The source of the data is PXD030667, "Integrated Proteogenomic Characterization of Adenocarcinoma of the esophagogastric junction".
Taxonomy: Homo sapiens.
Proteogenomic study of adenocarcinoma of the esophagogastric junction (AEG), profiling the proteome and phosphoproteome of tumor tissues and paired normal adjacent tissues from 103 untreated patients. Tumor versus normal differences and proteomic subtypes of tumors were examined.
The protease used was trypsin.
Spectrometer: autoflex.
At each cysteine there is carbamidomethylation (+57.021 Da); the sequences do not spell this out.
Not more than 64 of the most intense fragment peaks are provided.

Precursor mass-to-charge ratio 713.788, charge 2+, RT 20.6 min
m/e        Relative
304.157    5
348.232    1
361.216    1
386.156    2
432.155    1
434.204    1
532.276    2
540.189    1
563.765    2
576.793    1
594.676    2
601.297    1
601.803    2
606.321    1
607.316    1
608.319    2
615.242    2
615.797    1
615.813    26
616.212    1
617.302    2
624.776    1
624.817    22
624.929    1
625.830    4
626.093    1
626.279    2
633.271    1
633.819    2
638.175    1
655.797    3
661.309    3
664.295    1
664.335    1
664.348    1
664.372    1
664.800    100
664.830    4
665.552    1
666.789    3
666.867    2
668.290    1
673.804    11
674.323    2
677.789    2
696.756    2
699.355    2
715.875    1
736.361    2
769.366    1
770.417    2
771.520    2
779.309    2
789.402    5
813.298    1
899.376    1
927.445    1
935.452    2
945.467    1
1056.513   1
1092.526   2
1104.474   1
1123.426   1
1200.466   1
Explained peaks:
m/z 304.157: y2
m/z 532.276: y4
m/z 540.189: b4-H3PO4
m/z 638.175: b4
m/z 661.309: y5
m/z 664.800: precursor-H3PO4²⁺
m/z 668.290: b5-H3PO4
m/z 789.402: y6
m/z 1123.426: b8
Putative peptide: RS[Phospho]FS[Phospho]KEVEER
Confidence: fairly confident, 90%
Formula: C53H89N17O25P2
Share of listed intensity explained: 46%
Cleavages seen: 4 of 9
Source protein: Eukaryotic translation initiation factor 4 gamma 1 (EIF4G1, Q04637)
Organism: Homo sapiens
Measured neutral mass: 1425.561 Da